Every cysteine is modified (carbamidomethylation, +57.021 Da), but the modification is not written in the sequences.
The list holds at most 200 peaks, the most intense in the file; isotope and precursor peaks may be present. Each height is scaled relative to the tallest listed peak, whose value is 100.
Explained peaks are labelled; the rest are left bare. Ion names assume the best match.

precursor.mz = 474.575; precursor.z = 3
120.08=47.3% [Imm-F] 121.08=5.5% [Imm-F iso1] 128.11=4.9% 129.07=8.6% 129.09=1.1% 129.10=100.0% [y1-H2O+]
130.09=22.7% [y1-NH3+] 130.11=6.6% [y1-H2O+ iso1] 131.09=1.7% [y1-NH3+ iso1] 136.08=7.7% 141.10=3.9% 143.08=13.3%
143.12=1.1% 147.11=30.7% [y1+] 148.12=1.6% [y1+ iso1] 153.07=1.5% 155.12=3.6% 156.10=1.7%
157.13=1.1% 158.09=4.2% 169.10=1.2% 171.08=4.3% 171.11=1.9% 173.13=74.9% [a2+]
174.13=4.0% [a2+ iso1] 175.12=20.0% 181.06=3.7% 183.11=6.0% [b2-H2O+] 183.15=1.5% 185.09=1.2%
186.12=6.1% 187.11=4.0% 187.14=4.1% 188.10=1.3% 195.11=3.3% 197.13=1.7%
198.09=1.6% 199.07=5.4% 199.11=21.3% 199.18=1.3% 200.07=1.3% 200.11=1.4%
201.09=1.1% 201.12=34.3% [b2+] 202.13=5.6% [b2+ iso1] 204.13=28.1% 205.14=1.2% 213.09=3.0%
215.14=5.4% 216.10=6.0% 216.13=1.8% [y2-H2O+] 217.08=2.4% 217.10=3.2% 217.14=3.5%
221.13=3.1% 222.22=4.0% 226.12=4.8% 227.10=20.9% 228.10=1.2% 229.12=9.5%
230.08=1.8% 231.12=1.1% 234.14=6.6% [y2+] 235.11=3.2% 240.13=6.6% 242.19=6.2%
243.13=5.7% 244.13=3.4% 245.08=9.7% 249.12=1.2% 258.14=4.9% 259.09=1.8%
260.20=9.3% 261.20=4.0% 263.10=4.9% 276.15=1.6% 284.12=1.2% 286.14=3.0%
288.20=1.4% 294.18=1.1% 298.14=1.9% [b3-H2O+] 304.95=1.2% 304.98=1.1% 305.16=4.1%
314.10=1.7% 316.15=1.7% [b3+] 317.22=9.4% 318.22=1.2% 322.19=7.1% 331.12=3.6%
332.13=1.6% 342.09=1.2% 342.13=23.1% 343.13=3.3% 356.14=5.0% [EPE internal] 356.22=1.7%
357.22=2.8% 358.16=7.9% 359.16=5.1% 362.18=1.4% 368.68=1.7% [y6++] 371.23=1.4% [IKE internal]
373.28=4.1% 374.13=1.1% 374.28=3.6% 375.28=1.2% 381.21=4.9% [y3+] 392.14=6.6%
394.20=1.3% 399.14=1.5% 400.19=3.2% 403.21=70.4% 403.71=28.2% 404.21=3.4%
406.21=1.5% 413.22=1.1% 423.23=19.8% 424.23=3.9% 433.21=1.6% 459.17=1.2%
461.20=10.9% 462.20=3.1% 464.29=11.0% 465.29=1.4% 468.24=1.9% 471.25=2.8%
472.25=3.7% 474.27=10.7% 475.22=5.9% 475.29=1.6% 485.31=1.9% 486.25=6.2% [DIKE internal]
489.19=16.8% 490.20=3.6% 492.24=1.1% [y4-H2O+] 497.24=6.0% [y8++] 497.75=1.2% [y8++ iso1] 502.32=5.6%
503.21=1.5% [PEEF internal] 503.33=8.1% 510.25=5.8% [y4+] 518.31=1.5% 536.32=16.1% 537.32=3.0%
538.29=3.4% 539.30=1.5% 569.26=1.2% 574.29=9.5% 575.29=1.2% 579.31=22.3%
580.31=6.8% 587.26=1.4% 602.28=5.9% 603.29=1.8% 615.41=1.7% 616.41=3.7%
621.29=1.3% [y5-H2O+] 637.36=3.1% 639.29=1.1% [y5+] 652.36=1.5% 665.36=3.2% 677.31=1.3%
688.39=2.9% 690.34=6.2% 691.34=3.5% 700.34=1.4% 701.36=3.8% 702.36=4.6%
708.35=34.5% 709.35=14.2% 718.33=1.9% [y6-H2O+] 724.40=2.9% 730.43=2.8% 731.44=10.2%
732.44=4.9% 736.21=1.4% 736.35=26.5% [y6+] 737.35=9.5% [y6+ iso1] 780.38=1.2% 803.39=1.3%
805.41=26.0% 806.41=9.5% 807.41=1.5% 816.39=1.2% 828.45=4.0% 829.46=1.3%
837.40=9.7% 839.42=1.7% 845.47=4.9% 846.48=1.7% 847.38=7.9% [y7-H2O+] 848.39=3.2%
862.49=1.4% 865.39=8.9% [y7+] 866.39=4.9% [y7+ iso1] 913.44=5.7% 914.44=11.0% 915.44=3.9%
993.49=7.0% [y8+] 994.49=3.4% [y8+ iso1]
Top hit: SLDIKEPEEFSK
Confidence: 99%
Formula: C63H100N14O23
Calculated mass: 1420.7086 Da
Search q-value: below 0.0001
Protein match: FSD1-like protein (Fsd1l, Q8BYN5)
Location: 104-115
Neutral mass: 1420.703 Da

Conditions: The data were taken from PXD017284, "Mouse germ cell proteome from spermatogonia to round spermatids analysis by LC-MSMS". Organism of origin: Mus musculus. Sample conditions: material: male germ cells; time: round spermatids; fraction: fraction 1. Proteins were digested with trypsin. Instrument: Q Exactive HF (fragmentation by HCD).